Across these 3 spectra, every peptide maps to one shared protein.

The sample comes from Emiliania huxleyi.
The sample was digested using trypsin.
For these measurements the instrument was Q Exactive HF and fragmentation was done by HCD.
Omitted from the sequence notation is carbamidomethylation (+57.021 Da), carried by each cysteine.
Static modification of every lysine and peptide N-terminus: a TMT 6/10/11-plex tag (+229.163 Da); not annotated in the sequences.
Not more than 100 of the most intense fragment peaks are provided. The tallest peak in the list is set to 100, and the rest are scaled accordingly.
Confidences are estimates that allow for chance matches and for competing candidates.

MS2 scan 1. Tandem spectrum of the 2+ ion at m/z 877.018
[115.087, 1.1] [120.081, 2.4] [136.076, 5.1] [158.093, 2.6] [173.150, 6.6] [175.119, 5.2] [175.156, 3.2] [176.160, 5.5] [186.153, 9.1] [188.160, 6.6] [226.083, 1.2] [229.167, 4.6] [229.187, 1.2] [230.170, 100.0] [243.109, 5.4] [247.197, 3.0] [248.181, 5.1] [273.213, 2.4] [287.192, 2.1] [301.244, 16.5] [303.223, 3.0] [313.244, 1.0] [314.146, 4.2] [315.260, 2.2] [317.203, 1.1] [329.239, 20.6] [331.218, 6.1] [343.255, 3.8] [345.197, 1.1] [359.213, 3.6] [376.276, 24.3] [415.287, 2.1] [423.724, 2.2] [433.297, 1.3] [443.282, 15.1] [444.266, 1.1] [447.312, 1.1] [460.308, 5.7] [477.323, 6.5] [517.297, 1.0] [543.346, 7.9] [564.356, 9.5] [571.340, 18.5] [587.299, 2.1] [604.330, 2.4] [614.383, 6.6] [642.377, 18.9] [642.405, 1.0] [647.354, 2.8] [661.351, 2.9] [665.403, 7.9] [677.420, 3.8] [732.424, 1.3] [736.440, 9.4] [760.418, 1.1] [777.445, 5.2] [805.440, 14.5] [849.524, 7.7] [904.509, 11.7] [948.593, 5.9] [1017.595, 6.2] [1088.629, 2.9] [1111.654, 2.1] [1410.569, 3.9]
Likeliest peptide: VNQAYVIATSTK
Match probability: 0.99
Explained peaks:
136.076  imm Y
230.170  tag ion
243.109  internal-NQ
301.244  a_1
314.146  internal-NQA
329.239  b_1
376.276  y_1
415.287  a_2
443.282  b_2
477.323  y_2
543.346  a_3
564.356  y_3
571.340  b_3
614.383  a_4
642.377  b_4
665.403  y_4
736.440  y_5
777.445  a_5
805.440  b_5
849.524  y_6
904.509  b_6
948.593  y_7
1017.595  b_7
1088.629  b_8
1111.654  y_8

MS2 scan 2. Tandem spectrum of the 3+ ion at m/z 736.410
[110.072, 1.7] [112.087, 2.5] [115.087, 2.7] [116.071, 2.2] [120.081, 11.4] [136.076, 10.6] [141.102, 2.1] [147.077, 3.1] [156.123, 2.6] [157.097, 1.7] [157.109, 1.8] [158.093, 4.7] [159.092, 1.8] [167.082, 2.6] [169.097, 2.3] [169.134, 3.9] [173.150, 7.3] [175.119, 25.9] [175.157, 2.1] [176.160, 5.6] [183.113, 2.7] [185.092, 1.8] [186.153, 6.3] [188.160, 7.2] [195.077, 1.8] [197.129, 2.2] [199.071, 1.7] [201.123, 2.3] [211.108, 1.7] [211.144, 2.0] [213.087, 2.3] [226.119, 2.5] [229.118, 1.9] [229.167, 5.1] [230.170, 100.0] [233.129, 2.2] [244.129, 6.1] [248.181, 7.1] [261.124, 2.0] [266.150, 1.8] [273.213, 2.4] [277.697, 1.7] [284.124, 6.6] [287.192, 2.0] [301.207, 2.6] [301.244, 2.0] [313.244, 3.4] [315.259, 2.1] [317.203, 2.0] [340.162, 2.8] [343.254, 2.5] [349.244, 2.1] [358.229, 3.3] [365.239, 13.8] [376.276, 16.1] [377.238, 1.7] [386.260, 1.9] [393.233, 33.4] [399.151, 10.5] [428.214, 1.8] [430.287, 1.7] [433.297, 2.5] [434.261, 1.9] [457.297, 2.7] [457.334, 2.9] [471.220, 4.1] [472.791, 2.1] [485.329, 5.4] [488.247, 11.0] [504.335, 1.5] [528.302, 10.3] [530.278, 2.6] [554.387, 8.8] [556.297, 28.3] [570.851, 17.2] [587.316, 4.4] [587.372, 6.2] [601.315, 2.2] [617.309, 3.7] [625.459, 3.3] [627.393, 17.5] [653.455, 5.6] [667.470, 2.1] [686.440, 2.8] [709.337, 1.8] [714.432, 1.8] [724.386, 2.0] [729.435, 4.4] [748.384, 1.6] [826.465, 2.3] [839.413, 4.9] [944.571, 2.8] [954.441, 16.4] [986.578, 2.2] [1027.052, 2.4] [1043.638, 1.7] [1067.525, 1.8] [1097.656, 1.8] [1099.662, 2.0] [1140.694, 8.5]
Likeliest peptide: YYPADDIPVKVPSER
Match probability: 0.99
Explained peaks:
112.087  imm R-NH3
136.076  imm Y
157.109  y_1-H2O
158.093  y_1-NH3
175.119  y_1
230.170  tag ion
284.124  internal-PAD
365.239  a_1
393.233  b_1
399.151  internal-PADD
471.220  y_4-NH3
472.791  y_6++
488.247  y_4
528.302  a_2
554.387  internal-PVK
556.297  b_2
570.851  y_8++
587.316  y_5
627.393  y_9++
653.455  internal-PVKV
667.470  internal-IPVK
724.386  b_4
826.465  y_13++
839.413  b_5
944.571  y_6
954.441  b_6
1043.638  y_7
1067.525  b_7
1140.694  y_8

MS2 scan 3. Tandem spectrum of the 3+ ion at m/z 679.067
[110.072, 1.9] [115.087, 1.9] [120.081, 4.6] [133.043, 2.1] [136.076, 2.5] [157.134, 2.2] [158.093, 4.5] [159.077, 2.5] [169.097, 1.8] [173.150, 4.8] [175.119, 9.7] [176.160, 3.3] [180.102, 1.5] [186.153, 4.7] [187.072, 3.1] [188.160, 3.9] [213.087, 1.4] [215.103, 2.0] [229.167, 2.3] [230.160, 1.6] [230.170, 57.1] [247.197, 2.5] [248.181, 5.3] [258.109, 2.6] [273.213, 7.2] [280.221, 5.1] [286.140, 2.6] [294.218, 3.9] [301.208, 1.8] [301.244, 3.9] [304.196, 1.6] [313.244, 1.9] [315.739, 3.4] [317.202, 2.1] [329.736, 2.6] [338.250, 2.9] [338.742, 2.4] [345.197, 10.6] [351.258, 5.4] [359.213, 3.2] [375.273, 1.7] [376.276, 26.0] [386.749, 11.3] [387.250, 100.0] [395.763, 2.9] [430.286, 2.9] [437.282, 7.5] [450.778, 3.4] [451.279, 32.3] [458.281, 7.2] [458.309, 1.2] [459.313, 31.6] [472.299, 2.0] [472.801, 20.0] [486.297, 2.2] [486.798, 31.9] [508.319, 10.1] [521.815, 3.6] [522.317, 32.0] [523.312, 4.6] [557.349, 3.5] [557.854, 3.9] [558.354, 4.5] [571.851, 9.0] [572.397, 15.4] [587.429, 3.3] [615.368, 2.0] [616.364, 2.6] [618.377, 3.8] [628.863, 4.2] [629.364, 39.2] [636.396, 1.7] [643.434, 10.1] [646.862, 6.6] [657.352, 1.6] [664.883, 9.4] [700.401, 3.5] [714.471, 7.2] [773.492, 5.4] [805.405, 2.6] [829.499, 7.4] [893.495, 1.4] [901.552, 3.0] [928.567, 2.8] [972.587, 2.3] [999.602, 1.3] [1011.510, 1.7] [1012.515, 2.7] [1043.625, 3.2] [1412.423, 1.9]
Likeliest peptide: KADQAAVDAALM[Oxidation]K
Match probability: 0.99
Explained peaks:
159.077  internal-AD-CO
187.072  internal-AD
215.103  internal-VD
230.170  tag ion
258.109  internal-DAA
286.140  internal-AVD
294.218  b_1++
329.736  b_2++
376.276  y_1
387.250  b_3++
451.279  b_4++
459.313  y_2-CH4SO
486.798  b_5++
522.317  b_6++
523.312  y_2
571.851  b_7++
572.397  y_3-CH4SO
587.429  b_1
629.364  b_8++
636.396  y_3
643.434  y_4-CH4SO
664.883  b_9++
700.401  b_10++
714.471  y_5-CH4SO
773.492  b_3
829.499  y_6-CH4SO
893.495  y_6
901.552  b_4
928.567  y_7-CH4SO
972.587  b_5
999.602  y_8-CH4SO
1043.625  b_6

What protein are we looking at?
60S ribosomal protein L6 (EHUX00137_LOCUS25128, A0A7S3WJL4).

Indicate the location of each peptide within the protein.
YYPADDIPVKVPSER (19-33), VNQAYVIATSTK (92-103), KADQAAVDAALMK (150-162).

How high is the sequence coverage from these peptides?
21% coverage, from 40 of 190 residues.